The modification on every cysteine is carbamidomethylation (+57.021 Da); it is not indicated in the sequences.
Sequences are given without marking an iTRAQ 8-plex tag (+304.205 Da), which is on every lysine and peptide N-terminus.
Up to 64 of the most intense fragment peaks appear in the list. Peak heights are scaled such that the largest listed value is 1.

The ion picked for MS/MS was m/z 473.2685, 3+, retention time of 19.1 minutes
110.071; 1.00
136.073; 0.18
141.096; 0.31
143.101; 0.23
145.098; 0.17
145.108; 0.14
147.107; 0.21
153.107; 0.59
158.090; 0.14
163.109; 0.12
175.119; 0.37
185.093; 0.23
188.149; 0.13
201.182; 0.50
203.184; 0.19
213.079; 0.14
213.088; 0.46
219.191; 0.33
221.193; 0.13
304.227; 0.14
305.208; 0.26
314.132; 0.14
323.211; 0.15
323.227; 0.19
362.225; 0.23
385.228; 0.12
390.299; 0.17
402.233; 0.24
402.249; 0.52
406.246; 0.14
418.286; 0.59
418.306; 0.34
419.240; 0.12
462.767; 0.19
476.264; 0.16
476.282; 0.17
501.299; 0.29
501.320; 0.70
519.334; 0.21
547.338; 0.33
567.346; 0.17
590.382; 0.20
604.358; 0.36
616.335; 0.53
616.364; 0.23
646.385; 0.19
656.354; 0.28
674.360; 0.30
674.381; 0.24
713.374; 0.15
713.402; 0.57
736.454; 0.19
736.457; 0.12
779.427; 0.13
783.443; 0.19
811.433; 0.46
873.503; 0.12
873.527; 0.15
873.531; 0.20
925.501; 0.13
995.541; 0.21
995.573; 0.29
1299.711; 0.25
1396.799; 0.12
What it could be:
- LEGTPDVGGLR (confidence 65%)
- IEGTPDVGGLR (confidence 35%)
Measured neutral mass: 1416.784 Da
Peak annotations (first sequence): y1-NH3 at 158.09, y1 at 175.12, a1 at 390.30, y4 at 402.25, y5 at 501.32, b2 at 547.34, b3 at 604.36, y6 at 616.34, y7 at 713.40

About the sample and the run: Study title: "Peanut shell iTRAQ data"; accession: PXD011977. Source organism: Arachis hypogaea. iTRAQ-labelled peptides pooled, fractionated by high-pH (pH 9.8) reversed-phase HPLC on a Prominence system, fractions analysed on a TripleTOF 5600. The sample: run type: fraction series; material: shell; extract: high-pH reversed-phase peptide fraction; itraq channels: mixed treatment conditions. Proteolytic enzyme: trypsin. Mass spectrometer used: TripleTOF 5600.